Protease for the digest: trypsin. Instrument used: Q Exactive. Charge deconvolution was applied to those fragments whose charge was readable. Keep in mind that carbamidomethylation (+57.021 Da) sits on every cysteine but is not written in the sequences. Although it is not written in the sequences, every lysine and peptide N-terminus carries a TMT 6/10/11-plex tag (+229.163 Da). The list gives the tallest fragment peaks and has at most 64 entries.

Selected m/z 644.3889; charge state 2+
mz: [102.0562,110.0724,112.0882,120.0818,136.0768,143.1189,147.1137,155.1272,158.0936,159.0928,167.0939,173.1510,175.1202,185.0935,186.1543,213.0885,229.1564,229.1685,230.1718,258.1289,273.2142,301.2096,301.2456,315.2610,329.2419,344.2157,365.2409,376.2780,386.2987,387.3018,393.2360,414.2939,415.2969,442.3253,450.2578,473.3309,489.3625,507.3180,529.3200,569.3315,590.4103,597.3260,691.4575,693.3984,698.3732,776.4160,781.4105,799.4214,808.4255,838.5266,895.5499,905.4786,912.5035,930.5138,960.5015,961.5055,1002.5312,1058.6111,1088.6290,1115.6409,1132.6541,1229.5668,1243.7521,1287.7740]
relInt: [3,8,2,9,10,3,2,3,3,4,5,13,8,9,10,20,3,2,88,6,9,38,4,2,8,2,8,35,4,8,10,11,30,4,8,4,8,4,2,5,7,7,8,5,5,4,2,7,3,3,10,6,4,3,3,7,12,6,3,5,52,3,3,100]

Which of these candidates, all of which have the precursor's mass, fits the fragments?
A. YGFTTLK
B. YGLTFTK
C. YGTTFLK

Answer A: YGFTTLK.

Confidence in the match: confident, 99%
Fragment ions: 120.0818 = Imm-F, 136.0768 = Imm-Y, 230.1718 = intact tag, 365.2409 = a1, 376.2780 = y1, 393.2360 = b1, 450.2578 = b2, 489.3625 = y2, 569.3315 = a3, 590.4103 = y3, 597.3260 = b3, 691.4575 = y4, 698.3732 = b4, 781.4105 = b5-H2O, 799.4214 = b5, 838.5266 = y5, 895.5499 = y6, 912.5035 = b6, 1287.7740 = p